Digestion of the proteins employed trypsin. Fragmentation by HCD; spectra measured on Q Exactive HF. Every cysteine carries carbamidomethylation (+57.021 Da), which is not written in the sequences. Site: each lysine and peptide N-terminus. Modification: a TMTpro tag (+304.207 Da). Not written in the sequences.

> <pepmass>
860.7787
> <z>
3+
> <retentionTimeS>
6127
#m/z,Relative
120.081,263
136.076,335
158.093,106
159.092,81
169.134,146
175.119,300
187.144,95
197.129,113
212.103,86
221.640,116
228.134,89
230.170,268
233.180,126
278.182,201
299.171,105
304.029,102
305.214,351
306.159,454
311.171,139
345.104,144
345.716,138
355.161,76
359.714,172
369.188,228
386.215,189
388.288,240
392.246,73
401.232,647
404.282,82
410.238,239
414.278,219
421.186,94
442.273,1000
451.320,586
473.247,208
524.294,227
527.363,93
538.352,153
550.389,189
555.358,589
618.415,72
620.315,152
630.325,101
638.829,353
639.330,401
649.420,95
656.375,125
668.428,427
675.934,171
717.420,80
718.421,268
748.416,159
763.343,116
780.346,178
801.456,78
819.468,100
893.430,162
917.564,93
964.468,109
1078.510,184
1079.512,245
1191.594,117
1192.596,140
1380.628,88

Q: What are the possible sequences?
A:
1. HLYTLDGGDIINALCFSPNR - 99%

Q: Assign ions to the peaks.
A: 120.081 (immonium F) | 136.076 (immonium Y) | 158.093 (y1-NH3+) | 175.119 (y1+) | 212.103 (int(PN)) | 221.640 (b1++) | 228.134 (int(IN)) | 278.182 (b2++) | 299.171 (int(INA)) | 305.214 (cleaved tag) | 345.104 (int(DGGD)) | 359.714 (b3++) | 369.188 (y3-NH3+) | 386.215 (y3+) | 401.232 (b4-H2O++) | 410.238 (b4++) | 414.278 (a1+) | 442.273 (b1+) | 473.247 (y4+) | 524.294 (b6++) | 527.363 (a2+) | 555.358 (b2+) | 620.315 (y5+) | 638.829 (b9++) | 639.330 (b9++ isotope) | 718.421 (b3+) | 780.346 (y6+) | 801.456 (b4-H2O+) | 819.468 (b4+) | 893.430 (y7+) | 964.468 (y8+) | 1078.510 (y9+) | 1079.512 (y9+ isotope) | 1191.594 (y10+) | 1192.596 (y10+ isotope)

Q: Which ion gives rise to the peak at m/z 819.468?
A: At m/z 819.468 the ion is b4+, which denotes the first 4 residues (HLYT), charge 1+.